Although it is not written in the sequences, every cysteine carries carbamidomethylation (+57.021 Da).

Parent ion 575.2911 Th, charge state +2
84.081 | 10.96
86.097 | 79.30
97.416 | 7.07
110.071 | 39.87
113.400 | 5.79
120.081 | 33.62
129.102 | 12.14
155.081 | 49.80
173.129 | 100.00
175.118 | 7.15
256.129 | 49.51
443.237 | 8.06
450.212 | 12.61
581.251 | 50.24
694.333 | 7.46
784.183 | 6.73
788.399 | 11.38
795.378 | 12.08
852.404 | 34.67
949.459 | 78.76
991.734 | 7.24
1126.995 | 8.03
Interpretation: SLPGTLMGM[Oxidation]AR
Certainty: very high, 98%
Formula: C47H84N14O15S2
Calculated mass: 1148.5682 Da
Share of listed intensity explained: 76%
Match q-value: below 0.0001
Order not fixed by the main ion series: S1-L2, G8-A10
What each peak is: 175.118 y1, 450.212 y4, 581.251 y5, 694.333 y6, 795.378 y7, 852.404 y8, 949.459 y9, 173.129 a2, 155.081 internal PG, 256.129 internal PGT, 86.097 L/I immonium

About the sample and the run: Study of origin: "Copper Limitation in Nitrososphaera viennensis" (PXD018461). Taxon: Nitrososphaera viennensis EN76. Sample details: strain: EN76; material: cells; treatment: copper limitation (TETA chelator); time: 13 days; extract: TRIzol protein extract. The digestion used trypsin. The instrument in this experiment was Q Exactive Plus. The peak lists were processed by MaxQuant, which moves fragments of known charge to their 1+ m/z.